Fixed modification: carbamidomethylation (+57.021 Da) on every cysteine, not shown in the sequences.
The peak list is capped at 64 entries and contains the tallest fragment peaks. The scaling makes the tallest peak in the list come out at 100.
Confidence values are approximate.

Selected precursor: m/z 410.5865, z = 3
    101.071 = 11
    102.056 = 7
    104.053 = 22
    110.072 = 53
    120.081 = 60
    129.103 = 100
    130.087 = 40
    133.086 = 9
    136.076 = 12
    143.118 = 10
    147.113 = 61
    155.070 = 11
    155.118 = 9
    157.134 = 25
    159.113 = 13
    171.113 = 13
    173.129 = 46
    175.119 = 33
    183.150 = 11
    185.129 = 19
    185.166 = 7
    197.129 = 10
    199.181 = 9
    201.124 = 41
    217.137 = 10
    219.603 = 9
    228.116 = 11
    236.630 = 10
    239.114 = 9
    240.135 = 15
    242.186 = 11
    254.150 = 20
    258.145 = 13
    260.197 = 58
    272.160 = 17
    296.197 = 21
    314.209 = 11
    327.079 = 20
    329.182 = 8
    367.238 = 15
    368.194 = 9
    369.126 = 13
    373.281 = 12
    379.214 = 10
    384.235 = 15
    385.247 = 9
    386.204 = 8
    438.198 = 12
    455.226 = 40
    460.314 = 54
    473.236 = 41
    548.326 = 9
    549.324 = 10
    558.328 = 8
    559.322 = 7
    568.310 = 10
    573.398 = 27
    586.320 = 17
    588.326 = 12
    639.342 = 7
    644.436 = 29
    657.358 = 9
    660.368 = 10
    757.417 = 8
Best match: KEQSLALSILK (99%)
Chemical formula: C55H100N14O17 | Calculated mass: 1228.7391 Da | Mass error: -1.2 ppm | Share of listed intensity explained: 52% | Protein: Serine-protein kinase ATM (ATM, Q13315) | Residues: 2303-2313 | Order not fixed by the main ion series: K1-E2
Peak identities:
101.071 imm(Q)
102.056 imm(E)
129.103 y1-H2O
130.087 y1-NH3
147.113 y1
228.116 b4-H2O 2+
240.135 b2-H2O
242.186 y2-H2O
254.150 int(SLA-H2O)
258.145 b2
260.197 y2
272.160 int(SLA)
314.209 y6-NH3 2+
329.182 b6 2+
368.194 b3-H2O
373.281 y3
385.247 int(SLAL)
386.204 b3
455.226 b4-H2O
460.314 y4
473.236 b4
558.328 a5
568.310 b5-H2O
573.398 y5
586.320 b5
639.342 b6-H2O
644.436 y6
657.358 b6

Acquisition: The analysed material came from Homo sapiens. The sample: material: peripheral blood mononuclear cells; treatment: untreated control; extract: nuclear proteins; method: Q Exactive LC-MS/MS. The proteins underwent trypsin digestion. Ions fragmented via HCD.